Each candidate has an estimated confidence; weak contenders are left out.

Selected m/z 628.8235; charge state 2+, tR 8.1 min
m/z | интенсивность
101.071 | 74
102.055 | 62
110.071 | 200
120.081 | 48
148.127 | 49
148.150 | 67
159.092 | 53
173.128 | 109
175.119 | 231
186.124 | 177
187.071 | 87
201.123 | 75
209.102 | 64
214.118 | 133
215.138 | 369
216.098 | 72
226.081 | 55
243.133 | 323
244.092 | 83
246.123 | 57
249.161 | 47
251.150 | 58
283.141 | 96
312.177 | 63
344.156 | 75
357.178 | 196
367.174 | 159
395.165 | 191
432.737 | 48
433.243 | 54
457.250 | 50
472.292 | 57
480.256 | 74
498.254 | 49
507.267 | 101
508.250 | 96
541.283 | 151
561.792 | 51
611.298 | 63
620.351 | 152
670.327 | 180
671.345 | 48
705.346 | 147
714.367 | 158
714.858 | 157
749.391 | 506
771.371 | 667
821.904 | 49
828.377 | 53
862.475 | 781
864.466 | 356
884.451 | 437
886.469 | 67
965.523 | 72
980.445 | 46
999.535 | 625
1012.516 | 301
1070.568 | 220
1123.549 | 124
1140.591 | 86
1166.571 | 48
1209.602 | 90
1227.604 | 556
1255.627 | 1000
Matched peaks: y1 at 175.119; y4 at 507.267; y5 at 620.351; y6 at 749.391; y7 at 862.475; y8 at 999.535; y9 at 1070.568; b2 at 187.071; b4 at 395.165; b5 at 508.250; a4 at 367.174; a5 at 480.256; internal ELN at 357.178; imm(E) at 102.055; imm(H) at 110.071; imm(F) at 120.081
Ranked matches:
- GEAHLELNAFR | 0.99
PTMs: none; Monoisotopic mass: 1255.6309 Da; Mass error: +1.2 ppm; Intensity explained: 34%; Cleavages seen: 7 of 10; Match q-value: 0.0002; Neutral mass: 1255.632 Da; Order taken from the database: G1-E2, N8-F10

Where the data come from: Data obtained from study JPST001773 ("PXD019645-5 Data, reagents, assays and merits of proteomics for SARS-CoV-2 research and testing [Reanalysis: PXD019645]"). Digestion protease: trypsin. These spectra were measured on Orbitrap Fusion Lumos.